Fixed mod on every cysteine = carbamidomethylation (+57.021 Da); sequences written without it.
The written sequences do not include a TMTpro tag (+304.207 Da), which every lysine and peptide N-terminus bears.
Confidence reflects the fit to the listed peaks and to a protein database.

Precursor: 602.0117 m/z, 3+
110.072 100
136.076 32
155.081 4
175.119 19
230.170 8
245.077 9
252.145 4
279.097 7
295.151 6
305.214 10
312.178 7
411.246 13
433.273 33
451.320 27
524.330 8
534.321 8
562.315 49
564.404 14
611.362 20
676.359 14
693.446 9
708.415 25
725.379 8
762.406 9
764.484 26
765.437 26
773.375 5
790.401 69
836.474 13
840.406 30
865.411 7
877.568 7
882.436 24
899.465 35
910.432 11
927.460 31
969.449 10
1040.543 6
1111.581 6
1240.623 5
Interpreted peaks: 451.320: y1 +K; 564.404: y2 +I; 693.446: y3 +E; 764.484: y4 +A; 877.568: y5 +L; 433.273: b1 +Q; 562.315: b2 +E; 676.359: b3 +N; 790.401: b4 +N; 927.460: b5 +H; 1040.543: b6 +L; 1111.581: b7 +A; 1240.623: b8 +E; 773.375: b4-NH3; 910.432: b5-NH3; 534.321: a2; 762.406: a4; 899.465: a5; 110.072: immonium H; 305.214: tag ion
Best candidate: QENNHLAEIK
Estimated probability: 0.99
Modifications: only the fixed ones; Calculated mass: 1803.0136 Da; Error: -0.2 ppm; Share of listed intensity explained: 63%; Bond coverage: 9 of 9; Protein's organism: Python bivittatus; Neutral mass: 1803.013 Da

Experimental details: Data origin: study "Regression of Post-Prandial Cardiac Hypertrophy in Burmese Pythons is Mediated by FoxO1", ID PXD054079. The sample originates from Python bivittatus. Sample conditions: material: heart ventricle tissue; mixed: pooled feeding timepoints (TMT multiplex). Digestion was done with trypsin. Analysis was carried out on Q Exactive HF-X. Multiply charged fragments may be listed at their singly charged m/z, since the data were charge-deconvoluted.